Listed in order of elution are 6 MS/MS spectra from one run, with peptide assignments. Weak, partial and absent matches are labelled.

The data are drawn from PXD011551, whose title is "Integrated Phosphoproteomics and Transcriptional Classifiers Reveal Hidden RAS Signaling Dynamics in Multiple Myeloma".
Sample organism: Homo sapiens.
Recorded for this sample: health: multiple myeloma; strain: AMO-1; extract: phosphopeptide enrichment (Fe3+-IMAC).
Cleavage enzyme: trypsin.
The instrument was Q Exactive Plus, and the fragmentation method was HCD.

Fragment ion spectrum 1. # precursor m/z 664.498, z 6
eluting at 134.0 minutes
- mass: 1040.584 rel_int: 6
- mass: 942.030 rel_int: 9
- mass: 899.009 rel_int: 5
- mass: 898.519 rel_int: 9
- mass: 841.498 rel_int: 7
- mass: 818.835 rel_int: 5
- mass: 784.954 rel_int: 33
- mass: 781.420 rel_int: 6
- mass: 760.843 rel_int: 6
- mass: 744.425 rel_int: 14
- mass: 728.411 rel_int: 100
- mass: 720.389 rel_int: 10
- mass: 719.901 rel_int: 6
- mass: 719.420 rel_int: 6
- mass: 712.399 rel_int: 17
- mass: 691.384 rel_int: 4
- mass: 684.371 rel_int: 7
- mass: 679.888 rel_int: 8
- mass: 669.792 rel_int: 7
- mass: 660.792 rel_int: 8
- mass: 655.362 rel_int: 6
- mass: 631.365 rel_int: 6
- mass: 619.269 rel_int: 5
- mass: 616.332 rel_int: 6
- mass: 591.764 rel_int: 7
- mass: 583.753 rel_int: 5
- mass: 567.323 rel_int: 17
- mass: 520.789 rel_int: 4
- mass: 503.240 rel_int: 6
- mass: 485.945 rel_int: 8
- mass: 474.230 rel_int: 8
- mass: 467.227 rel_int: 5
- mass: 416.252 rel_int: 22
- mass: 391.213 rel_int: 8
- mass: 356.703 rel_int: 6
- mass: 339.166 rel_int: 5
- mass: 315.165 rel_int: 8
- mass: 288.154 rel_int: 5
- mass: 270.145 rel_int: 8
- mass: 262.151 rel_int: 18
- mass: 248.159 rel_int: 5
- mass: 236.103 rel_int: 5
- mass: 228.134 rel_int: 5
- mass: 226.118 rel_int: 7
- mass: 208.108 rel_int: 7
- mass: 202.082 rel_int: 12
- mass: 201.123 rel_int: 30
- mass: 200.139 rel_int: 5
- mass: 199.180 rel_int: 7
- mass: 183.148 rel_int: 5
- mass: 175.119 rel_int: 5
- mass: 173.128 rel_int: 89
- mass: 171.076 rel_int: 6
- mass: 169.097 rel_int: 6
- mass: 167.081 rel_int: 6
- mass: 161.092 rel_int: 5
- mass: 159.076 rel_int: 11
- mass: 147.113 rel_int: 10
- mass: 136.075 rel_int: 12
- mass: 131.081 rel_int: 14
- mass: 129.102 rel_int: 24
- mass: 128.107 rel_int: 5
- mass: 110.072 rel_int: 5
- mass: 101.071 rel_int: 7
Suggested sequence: TVSS[Phospho]PPTS[Phospho]PRPGSAATVSASTSNIIPPRHQKPAGAPATK (0.10); or TVSSPPTS[Phospho]PRPGSAATVS[Phospho]ASTSNIIPPRHQKPAGAPATK (0.10); or TVSSPPTS[Phospho]PRPGS[Phospho]AATVSASTSNIIPPRHQKPAGAPATK (0.05); or TVSSPPTS[Phospho]PRPGSAATVSAS[Phospho]TSNIIPPRHQKPAGAPATK (0.05); or another sequence or form (0.70)
Marked peaks under the best match: 101.071 immonium Q; 110.072 immonium H; 129.102 y1-H2O; 131.081 int SA-CO; 147.113 y1; 159.076 int SA; 169.097 int PA; 173.128 a2; 200.139 int NI-CO; 201.123 b2; 202.082 int SN; 226.118 int PAG; 228.134 int NI; 248.159 y2; 270.145 b3-H2O; 288.154 b3; 315.165 int SNI; 356.703 y8++; 416.252 y4; 485.945 y14+++; 616.332 int PPRHQ; 631.365 y12++; 679.888 y13++; 712.399 y8; 719.901 y14-NH3++; 728.411 y14++; 744.425 int PPRHQK; 784.954 y15++; 818.835 b16-H2O++; 841.498 y16++; 898.519 y17++; 942.030 y18++

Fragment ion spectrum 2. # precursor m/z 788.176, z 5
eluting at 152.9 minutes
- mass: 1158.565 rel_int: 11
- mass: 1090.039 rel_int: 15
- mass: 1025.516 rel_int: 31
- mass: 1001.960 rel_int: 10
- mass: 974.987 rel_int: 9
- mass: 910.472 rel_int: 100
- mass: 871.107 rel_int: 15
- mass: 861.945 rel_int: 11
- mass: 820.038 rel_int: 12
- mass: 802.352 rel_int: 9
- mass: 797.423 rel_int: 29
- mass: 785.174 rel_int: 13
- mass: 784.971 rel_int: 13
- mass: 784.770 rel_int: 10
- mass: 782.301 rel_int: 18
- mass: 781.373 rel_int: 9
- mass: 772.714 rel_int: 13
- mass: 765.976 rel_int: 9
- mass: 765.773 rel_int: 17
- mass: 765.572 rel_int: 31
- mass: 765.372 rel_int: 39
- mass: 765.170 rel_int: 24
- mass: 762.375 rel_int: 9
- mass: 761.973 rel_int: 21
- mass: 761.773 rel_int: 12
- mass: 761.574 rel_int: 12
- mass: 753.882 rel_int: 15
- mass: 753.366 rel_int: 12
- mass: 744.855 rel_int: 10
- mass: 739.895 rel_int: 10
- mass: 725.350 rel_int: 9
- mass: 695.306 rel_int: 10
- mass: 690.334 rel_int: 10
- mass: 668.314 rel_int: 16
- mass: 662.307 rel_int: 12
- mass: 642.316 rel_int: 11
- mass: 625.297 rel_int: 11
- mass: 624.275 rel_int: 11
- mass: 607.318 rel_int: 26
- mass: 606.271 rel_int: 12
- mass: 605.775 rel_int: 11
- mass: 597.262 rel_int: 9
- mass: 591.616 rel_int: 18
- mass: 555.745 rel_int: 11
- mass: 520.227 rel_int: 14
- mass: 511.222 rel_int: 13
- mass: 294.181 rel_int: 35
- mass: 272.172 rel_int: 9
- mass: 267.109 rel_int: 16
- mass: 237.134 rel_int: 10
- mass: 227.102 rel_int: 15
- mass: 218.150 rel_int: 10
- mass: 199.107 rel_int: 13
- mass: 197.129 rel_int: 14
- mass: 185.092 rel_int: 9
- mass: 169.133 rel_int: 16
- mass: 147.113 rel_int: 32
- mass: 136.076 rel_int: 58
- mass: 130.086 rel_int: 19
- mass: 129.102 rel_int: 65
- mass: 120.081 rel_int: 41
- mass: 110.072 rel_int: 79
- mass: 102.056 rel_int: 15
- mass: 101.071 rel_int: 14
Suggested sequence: QDSNRSEKEAT[Phospho]PVVHETEPESGSQPRPAVLSGYFK (0.45); or QDSNRS[Phospho]EKEATPVVHETEPESGSQPRPAVLSGYFK (0.20); or QDS[Phospho]NRSEKEATPVVHETEPESGSQPRPAVLSGYFK (0.20)
Marked peaks under the best match: 101.071 a1; 102.056 immonium E; 110.072 immonium H; 120.081 immonium F; 129.102 y1-H2O; 130.086 y1-NH3; 136.076 immonium Y; 147.113 y1; 169.133 int PV-CO; 197.129 int PV; 199.107 int EP-CO; 227.102 int EP; 237.134 int VH; 267.109 int HE; 294.181 y2; 607.318 y17+++; 762.375 b14-H3PO4++; 772.714 y21+++; 784.770 precursor-NH3^5; 784.971 precursor-NH3^5 M+1; 785.174 precursor-NH3^5 M+2; 797.423 y15++; 802.352 b14-H2O++; 861.945 y16++; 871.107 y24+++; 910.472 y17++; 974.987 y18++; 1025.516 y19++; 1090.039 y20++; 1158.565 y21++

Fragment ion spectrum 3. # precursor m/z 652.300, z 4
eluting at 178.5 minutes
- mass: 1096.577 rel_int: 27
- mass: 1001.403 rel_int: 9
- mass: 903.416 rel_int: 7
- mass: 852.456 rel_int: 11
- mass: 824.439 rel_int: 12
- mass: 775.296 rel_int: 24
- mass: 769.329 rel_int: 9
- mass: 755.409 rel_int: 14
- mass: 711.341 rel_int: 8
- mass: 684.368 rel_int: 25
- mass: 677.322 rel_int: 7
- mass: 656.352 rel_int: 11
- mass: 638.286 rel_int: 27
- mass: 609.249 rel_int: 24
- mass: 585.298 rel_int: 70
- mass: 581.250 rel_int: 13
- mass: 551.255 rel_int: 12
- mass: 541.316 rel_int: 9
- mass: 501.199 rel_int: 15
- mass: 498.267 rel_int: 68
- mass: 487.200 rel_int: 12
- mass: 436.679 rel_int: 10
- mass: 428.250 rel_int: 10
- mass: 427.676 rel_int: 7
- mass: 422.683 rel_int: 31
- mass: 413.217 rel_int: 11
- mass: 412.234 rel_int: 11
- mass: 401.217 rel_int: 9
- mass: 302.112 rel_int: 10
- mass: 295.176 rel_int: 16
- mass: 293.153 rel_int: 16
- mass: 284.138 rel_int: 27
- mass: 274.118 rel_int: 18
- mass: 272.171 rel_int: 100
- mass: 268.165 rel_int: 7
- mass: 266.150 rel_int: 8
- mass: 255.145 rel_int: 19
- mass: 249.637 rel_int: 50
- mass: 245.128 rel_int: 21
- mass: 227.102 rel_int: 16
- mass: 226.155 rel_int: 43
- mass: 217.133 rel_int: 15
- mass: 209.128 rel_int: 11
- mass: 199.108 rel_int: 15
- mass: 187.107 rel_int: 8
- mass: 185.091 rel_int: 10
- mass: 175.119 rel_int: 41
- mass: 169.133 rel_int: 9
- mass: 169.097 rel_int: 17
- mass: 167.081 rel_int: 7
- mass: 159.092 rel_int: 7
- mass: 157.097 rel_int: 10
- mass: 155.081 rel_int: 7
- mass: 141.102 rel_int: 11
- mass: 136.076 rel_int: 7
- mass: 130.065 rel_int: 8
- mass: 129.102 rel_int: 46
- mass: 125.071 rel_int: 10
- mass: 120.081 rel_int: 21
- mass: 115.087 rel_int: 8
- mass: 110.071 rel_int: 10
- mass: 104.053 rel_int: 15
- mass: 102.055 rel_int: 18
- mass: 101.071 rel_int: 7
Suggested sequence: KPS[Phospho]PSES[Phospho]PEPWKPFPAVSPEPR (0.80); or KPS[Phospho]PS[Phospho]ESPEPWKPFPAVSPEPR (0.10); or KPSPS[Phospho]ES[Phospho]PEPWKPFPAVSPEPR (0.05)
Marked peaks under the best match: 102.055 immonium E; 120.081 immonium F; 141.102 int PA-CO; 157.097 int PS-CO; 159.092 immonium W; 167.081 int PS-H2O; 169.097 int PA; 175.119 y1; 185.091 int PS; 187.107 int VS; 199.108 int PE-CO; 209.128 b2-NH3; 217.133 int PF-CO; 226.155 b2; 227.102 int PE; 245.128 int PF; 249.637 y4++; 255.145 y2-NH3; 268.165 int PAV; 272.171 y2; 284.138 int PW; 293.153 y5++; 295.176 b3-H3PO4; 401.217 y3; 412.234 int PWK; 413.217 int PFPA; 436.679 b8-H3PO4++; 498.267 y4; 501.199 b9-H3PO4++; 585.298 y5; 656.352 int PWKPF; 677.322 y17+++; 684.368 y6; 755.409 y7; 775.296 b7-H3PO4; 852.456 y8; 1001.403 b9-H3PO4; 1096.577 y10

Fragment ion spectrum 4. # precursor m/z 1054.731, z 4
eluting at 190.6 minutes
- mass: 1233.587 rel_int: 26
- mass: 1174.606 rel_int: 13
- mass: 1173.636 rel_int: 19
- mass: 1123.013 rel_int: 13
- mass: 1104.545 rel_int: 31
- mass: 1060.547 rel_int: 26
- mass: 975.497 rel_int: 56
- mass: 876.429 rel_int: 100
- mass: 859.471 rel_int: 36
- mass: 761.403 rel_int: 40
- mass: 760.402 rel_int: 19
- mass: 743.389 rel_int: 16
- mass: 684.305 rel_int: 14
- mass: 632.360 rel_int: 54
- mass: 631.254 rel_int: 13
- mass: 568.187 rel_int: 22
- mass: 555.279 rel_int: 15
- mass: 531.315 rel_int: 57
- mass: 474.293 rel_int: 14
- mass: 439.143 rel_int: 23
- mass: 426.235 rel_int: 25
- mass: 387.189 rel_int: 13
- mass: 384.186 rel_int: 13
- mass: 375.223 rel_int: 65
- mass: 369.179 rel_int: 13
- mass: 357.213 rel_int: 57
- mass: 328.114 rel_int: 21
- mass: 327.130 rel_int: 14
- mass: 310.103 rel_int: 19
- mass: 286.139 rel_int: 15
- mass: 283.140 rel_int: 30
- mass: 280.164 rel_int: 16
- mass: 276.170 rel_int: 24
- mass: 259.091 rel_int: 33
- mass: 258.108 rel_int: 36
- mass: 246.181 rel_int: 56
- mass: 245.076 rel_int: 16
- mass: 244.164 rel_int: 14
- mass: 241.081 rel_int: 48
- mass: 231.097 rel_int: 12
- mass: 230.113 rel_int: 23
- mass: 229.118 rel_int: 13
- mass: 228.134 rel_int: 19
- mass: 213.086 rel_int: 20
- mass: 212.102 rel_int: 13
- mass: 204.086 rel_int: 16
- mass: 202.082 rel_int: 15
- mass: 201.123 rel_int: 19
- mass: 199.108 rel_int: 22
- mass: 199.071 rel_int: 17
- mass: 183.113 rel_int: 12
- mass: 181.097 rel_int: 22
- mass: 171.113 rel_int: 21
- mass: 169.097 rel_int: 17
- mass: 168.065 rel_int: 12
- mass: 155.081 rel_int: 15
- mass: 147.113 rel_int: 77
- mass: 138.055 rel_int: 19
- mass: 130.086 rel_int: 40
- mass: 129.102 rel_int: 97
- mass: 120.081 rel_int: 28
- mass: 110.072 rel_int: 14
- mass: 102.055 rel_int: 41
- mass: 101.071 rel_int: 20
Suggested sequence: FKVQGEAVSNIQENTQT[Phospho]PTVQEESEEEEVDETGVEVK (0.45); or FKVQGEAVSNIQENTQTPTVQEES[Phospho]EEEEVDETGVEVK (0.15); or FKVQGEAVSNIQENT[Phospho]QTPTVQEESEEEEVDETGVEVK (0.15); or FKVQGEAVSNIQENTQTPT[Phospho]VQEESEEEEVDETGVEVK (0.10)
Marked peaks under the best match: 101.071 immonium Q; 102.055 immonium E; 120.081 immonium F; 129.102 y1-H2O; 130.086 y1-NH3; 147.113 y1; 171.113 int AV; 181.097 int PT-H2O; 183.113 int TV-H2O; 199.108 int PT; 201.123 int TV; 202.082 int SN; 212.102 int TQ-H2O; 213.086 int ET-H2O; 228.134 int VQ; 229.118 int EV; 230.113 int TQ; 231.097 int ET; 241.081 int EE-H2O; 245.076 int DE; 246.181 y2; 258.108 int QE; 259.091 int EE; 276.170 b2; 286.139 int GVE; 357.213 y3-H2O; 375.223 y3; 387.189 int EAVS; 426.235 int PTVQ; 474.293 y4; 531.315 y5; 555.279 int PTVQE; 632.360 y6; 743.389 y7-H2O; 760.402 b7; 761.403 y7; 859.471 b8; 876.429 y8; 975.497 y9; 1060.547 b10; 1104.545 y10; 1123.013 y20-NH3++; 1173.636 b11; 1233.587 y11

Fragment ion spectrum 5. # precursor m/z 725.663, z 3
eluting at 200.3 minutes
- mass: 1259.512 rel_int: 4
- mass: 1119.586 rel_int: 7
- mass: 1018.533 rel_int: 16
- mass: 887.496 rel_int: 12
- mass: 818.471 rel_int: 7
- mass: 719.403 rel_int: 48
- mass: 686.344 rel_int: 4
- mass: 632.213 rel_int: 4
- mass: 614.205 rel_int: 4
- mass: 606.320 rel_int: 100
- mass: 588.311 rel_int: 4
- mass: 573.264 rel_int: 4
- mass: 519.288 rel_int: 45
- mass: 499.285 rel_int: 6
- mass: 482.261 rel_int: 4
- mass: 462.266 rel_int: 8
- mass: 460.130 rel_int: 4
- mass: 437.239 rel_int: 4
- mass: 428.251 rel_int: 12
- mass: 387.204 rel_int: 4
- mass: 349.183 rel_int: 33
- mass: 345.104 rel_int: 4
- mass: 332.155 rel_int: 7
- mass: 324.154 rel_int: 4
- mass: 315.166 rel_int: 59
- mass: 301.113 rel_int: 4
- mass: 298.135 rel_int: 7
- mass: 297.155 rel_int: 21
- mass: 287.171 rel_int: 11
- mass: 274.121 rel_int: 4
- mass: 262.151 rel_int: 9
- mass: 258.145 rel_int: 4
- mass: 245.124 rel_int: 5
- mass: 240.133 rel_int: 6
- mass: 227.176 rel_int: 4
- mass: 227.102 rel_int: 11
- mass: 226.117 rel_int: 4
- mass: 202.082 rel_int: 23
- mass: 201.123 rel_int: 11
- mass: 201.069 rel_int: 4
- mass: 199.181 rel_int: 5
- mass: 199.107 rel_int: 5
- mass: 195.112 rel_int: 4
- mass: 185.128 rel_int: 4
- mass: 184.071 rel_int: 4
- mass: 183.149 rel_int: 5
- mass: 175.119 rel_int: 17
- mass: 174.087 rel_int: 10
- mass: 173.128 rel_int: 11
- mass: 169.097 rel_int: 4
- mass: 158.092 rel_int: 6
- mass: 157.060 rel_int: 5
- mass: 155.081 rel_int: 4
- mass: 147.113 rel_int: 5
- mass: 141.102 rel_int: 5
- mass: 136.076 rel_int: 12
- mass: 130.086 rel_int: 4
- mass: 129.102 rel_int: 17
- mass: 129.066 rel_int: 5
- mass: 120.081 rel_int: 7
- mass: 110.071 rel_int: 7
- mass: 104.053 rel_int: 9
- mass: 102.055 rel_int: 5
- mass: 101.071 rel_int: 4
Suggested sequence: NSLLAGGDDDTMS[Phospho]VISGISSR (0.98)
Marked peaks: 101.071 int AG-CO; 104.053 immonium M; 129.066 int AG; 158.092 y1-NH3; 173.128 int SL-CO; 174.087 a2; 175.119 y1; 184.071 b2-H2O; 185.128 int LA; 199.181 int LL-CO; 201.123 int SL; 202.082 b2; 227.176 int LL; 240.133 int ISG-H2O; 245.124 y2-NH3; 258.145 int ISG; 262.151 y2; 287.171 a3; 297.155 b3-H2O; 301.113 int AGGD; 315.166 b3; 332.155 y3-NH3; 345.104 int GGDD; 349.183 y3; 428.251 b4; 462.266 y4; 482.261 b5-NH3; 499.285 b5; 519.288 y5; 588.311 y6-H2O; 606.320 y6; 719.403 y7; 818.471 y8; 887.496 y9-H3PO4; 1018.533 y10-H3PO4; 1119.586 y11-H3PO4; 1259.512 b13-H3PO4

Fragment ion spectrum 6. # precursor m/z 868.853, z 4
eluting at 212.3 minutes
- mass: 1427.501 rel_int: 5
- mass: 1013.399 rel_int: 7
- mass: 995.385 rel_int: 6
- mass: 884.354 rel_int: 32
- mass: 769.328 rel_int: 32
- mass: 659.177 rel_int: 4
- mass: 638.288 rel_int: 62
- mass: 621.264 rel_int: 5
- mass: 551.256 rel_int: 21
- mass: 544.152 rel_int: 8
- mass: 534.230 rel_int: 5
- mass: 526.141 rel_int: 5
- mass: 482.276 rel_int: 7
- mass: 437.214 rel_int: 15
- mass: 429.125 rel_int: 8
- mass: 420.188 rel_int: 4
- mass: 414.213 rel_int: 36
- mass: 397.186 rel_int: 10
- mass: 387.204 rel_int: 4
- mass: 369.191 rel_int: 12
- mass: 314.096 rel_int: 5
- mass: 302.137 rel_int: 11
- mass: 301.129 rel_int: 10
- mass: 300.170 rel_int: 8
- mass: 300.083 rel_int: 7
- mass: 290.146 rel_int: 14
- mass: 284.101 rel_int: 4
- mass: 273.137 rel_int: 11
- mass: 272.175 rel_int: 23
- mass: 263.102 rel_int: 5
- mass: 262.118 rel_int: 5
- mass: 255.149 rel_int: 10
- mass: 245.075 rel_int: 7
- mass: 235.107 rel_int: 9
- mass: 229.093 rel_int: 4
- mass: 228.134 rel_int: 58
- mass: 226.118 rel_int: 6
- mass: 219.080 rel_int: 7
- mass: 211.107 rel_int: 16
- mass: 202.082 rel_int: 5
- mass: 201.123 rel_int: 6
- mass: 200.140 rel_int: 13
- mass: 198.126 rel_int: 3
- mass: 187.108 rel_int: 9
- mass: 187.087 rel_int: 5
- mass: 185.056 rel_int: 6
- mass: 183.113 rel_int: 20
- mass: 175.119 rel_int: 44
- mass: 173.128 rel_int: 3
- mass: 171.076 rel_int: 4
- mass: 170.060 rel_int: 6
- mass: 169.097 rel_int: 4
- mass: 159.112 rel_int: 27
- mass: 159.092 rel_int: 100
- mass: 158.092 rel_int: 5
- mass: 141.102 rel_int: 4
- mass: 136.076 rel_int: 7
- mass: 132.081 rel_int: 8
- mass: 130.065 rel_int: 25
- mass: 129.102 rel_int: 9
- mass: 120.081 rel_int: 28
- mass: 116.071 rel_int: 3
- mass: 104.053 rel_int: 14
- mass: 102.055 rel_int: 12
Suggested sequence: LNWLSVDFNNWKDWEDDS[Phospho]DEDMSNFDR (0.80); or LNWLS[Phospho]VDFNNWKDWEDDSDEDMSNFDR (0.10)
Marked peaks under the best match: 102.055 immonium E; 104.053 immonium M; 120.081 immonium F; 158.092 y1-NH3; 159.092 immonium W; 159.112 int SV-CO; 169.097 int SV-H2O; 173.128 int LS-CO; 175.119 y1; 183.113 int LS-H2O; 187.108 int SV; 200.140 a2; 201.123 int LS; 202.082 int SN; 211.107 b2-NH3; 219.080 int MS; 228.134 b2; 229.093 int NN; 235.107 int DF-CO; 245.075 int ED; 262.118 int FN; 263.102 int DF; 272.175 int WL-CO; 273.137 int NW-CO; 290.146 y2; 300.170 int WL; 301.129 int NW; 302.137 int SVD; 369.191 int WLS-H2O; 387.204 int WLS; 397.186 b3-NH3; 414.213 b3; 420.188 y3-NH3; 437.214 y3; 534.230 y4-NH3; 551.256 y4; 621.264 y5-NH3; 638.288 y5; 769.328 y6; 884.354 y7; 995.385 y8-H2O; 1013.399 y8; 1427.501 y12-H3PO4